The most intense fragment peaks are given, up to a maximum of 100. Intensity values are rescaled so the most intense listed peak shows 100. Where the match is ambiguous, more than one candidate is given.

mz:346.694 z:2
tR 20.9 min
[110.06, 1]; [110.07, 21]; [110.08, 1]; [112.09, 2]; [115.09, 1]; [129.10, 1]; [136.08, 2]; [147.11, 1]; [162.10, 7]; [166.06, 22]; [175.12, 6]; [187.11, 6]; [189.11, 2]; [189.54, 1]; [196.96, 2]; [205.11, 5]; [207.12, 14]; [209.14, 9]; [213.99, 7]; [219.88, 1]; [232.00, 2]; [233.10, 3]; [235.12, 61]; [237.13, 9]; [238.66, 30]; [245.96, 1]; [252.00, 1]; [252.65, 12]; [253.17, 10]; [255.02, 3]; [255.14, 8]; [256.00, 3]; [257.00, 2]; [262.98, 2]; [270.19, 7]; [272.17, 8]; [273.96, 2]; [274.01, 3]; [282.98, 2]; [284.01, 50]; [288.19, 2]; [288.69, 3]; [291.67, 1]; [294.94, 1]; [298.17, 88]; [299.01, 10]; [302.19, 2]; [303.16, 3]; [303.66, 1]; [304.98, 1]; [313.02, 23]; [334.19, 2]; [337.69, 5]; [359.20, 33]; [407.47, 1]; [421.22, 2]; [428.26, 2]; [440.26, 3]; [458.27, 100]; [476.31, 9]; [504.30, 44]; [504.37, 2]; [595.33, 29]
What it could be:
1. PHVSPR (98%)
Mods: none | Elemental formula: C30H49N11O8 | Calculated mass: 691.3766 Da | Bonds covered: 5 of 5 | Source protein: Transcription factor RelB (RELB, Q01201) | Observed mass: 691.373 Da | Stretches of unproven order: none
Explained peaks:
110.07,imm(H)
112.09,imm(R-NH3)
175.12,y1
187.11,VS internal
207.12,a2
209.14,HV-CO internal
235.12,b2
237.13,HV internal
255.14,y2-NH3
272.17,y2
298.17,y5++
334.19,b3
337.69,precursor-H2O++
359.20,y3
421.22,b4
440.26,y4-H2O
458.27,y4
595.33,y5

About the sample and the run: The sample was sourced from Homo sapiens. Proteolysis: trypsin. Fragment ions were generated by HCD.